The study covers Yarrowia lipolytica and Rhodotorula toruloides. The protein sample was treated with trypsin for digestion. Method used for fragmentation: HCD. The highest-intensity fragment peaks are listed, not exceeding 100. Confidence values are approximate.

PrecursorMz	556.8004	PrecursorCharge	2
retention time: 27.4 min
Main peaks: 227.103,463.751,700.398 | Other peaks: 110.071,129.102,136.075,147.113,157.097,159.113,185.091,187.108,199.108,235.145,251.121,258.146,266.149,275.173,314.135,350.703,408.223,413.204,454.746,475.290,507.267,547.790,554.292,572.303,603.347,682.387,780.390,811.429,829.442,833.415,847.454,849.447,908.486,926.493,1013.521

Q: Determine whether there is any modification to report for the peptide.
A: No, none.

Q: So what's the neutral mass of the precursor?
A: 1111.586 Da, obtained as 2 × (m/z − 1.00728).

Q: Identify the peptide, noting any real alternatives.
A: VSPEPGASLQK
How sure: 0.99

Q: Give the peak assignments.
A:
y7: 700.40
y9^2: 463.75
internal PE: 227.10
y9: 926.49
y7^2: 350.70
internal PE-CO: 199.11
a2: 159.11
y10^2: 507.27
b2: 187.11
y8: 829.44
y9-H2O^2: 454.75
internal SPE: 314.14
y6: 603.35
internal PGASLQ: 554.29
y8-H2O: 811.43
y7-H2O: 682.39
y10: 1013.52
y4: 475.29
y1: 147.11
internal SP: 185.09
b3-H2O: 266.15
y1-H2O: 129.10
b4: 413.20
internal SP-CO: 157.10
y2: 275.17
y9-H2O: 908.49
y2-NH3: 258.15